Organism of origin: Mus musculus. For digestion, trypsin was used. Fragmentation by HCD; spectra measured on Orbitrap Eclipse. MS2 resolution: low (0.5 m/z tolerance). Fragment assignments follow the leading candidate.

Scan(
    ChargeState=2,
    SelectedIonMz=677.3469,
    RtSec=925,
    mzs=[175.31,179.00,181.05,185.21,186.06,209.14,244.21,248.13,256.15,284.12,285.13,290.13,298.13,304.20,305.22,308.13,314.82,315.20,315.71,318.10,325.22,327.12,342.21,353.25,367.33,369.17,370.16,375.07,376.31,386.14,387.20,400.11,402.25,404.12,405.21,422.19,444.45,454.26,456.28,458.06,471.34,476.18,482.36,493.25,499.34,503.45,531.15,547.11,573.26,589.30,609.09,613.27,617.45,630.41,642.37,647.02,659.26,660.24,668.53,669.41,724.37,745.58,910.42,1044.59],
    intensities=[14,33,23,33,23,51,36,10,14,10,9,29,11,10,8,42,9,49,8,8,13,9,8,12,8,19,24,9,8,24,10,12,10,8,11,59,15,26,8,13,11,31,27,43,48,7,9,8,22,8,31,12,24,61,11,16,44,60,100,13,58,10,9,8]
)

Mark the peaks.
| m/z | ion |
|---|---|
| 444.45 | y3 +LRR |
| 630.41 | y5 +GE |
| 1044.59 | y9 |
| 609.09 | y11++ +AT |
| 209.14 | b2 +HA |
| 367.33 | b4 +TG |
| 724.37 | b7 +IED |
| 910.42 | b9 +GE |
| 503.45 | b10-H2O++ |
| 181.05 | a2 |
| 573.26 | y4 or y10++ |
| 668.53 | precursor-H2O++ |

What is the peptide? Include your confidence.
HATGIEDGELRR
Certainty: secure, 99%

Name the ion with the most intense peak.
At m/z 668.53: precursor-H2O++, corresponding to the whole peptide after loss of water.